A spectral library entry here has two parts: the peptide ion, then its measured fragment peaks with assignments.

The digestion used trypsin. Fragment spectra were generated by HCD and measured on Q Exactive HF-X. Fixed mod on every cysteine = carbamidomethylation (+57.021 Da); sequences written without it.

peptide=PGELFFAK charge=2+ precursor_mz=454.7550
811.4467 -> 999 [y7]
754.4224 -> 183 [y6]
711.4862 -> 76
691.3519 -> 57 [b6]
680.3672 -> 83
677.3394 -> 74
663.3633 -> 59 [a6]
645.4640 -> 67
625.3806 -> 212 [y5]
611.3117 -> 64
544.2845 -> 195 [b5]
516.2890 -> 109 [a5]
512.2943 -> 256 [y4]
447.2334 -> 86 [internal-GELF]
397.2142 -> 214 [b4]
369.2183 -> 58 [a4]
365.2236 -> 321 [y3]
300.1592 -> 164 [internal-GEL]
284.1283 -> 419 [b3]
261.1637 -> 62 [internal-LF]
256.1328 -> 66 [a3]
249.1276 -> 67
244.1692 -> 217
233.1681 -> 60 [internal-LF-CO]
218.1533 -> 362 [y2]
215.1421 -> 60
203.1245 -> 118
200.1421 -> 233 [y2-H2O]
185.1313 -> 71
173.1308 -> 103
171.1155 -> 63
166.0888 -> 228
157.1357 -> 138
155.0837 -> 358 [b2]
147.1150 -> 463 [y1]
130.0884 -> 308 [y1-NH3]
129.1043 -> 492 [y1-H2O]
127.0887 -> 184 [a2]
120.0828 -> 919 [imm(F)]
104.0546 -> 92
Reliability: 0.99

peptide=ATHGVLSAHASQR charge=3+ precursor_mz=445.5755
869.4753 -> 64 [y8]
756.3838 -> 129 [y7]
719.3854 -> 53 [b8-H2O]
669.3495 -> 81 [y6]
648.3538 -> 57 [b7-H2O]
598.3132 -> 167 [y5]
581.8165 -> 148 [y11^2+]
565.3159 -> 74
513.2836 -> 315 [y10^2+]
461.2539 -> 540 [y4]
439.9033 -> 63 [p-NH3^3+]
435.2393 -> 153 [y8^2+]
421.8964 -> 136 [y12^3+]
419.5525 -> 110
419.2231 -> 72
418.9756 -> 59
416.2231 -> 80
390.2173 -> 198 [y3]
388.2128 -> 850 [y11^3+]
382.2096 -> 64
378.6977 -> 91 [y7^2+]
367.1781 -> 62 [b4]
359.0329 -> 100
351.6935 -> 80
341.0229 -> 50
300.9313 -> 128
299.6604 -> 314 [y5^2+]
294.1615 -> 65 [internal-HGV]
292.1449 -> 86 [b3-H2O]
274.1343 -> 69
239.1182 -> 54 [internal-TH]
195.0900 -> 111 [internal-HG]
175.1211 -> 117 [y1]
173.0946 -> 73 [b2]
157.0996 -> 55 [internal-GV]
145.0998 -> 116 [a2]
136.0643 -> 51
129.1044 -> 360 [internal-GV-CO]
110.0732 -> 999 [imm(H)]
100.0775 -> 73
Reliability: 0.99

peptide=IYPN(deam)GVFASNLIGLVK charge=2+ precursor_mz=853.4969
1429.8218 -> 116 [y14]
1332.7729 -> 58 [y13]
1233.6409 -> 170
1217.7485 -> 54 [y12]
1200.6598 -> 54
1132.5918 -> 141
1129.6185 -> 72
1124.4618 -> 47
1061.6499 -> 235 [y10]
1000.5793 -> 71
962.4871 -> 72
929.5391 -> 76
928.5330 -> 59
914.5776 -> 122 [y9]
843.5421 -> 84 [y8]
796.9485 -> 67 [y15^2+]
715.4159 -> 999 [y14^2+]
620.3285 -> 47
529.3639 -> 49
416.2928 -> 92 [y4]
369.1815 -> 141 [internal-PN(deam)GV]
362.2126 -> 82
344.2011 -> 81
342.2076 -> 84
341.1864 -> 119
323.1751 -> 47
277.1580 -> 72 [b2]
270.1121 -> 92 [internal-PN(deam)G]
261.1633 -> 70
249.1632 -> 207 [a2]
246.1847 -> 66 [y2]
233.1684 -> 64
215.1422 -> 67
213.0901 -> 62 [internal-PN(deam)]
199.1833 -> 63
187.1467 -> 67
175.1214 -> 55
147.1148 -> 70 [y1]
136.0776 -> 115 [imm(Y)]
120.0827 -> 84 [imm(F)]
Reliability: 0.99

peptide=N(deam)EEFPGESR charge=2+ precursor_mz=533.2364
955.4587 -> 102
821.3900 -> 212 [y7]
789.4218 -> 191
733.4125 -> 47
718.3823 -> 123
692.3387 -> 282
620.3339 -> 60
590.2794 -> 51
545.2755 -> 999 [y5]
524.2657 -> 49
523.7597 -> 48
503.2901 -> 43
488.2501 -> 43
448.2227 -> 79 [y4]
374.1245 -> 282 [b3]
373.2247 -> 314
361.2029 -> 42
356.1146 -> 47 [b3-H2O]
346.1297 -> 45 [a3]
279.1013 -> 114
273.1413 -> 155 [y5^2+]
272.1825 -> 50
262.1547 -> 149 [y2]
261.1591 -> 67
251.1062 -> 451
249.1257 -> 48
245.0804 -> 444 [b2]
231.1172 -> 42
217.0850 -> 341 [a2]
199.1828 -> 63
199.0743 -> 95
197.1318 -> 55
175.1215 -> 133 [y1]
147.1151 -> 72
136.0777 -> 184
130.0517 -> 50
129.1044 -> 138
120.0826 -> 109 [imm(F)]
110.0732 -> 448
102.0568 -> 93 [imm(E)]
Reliability: 0.98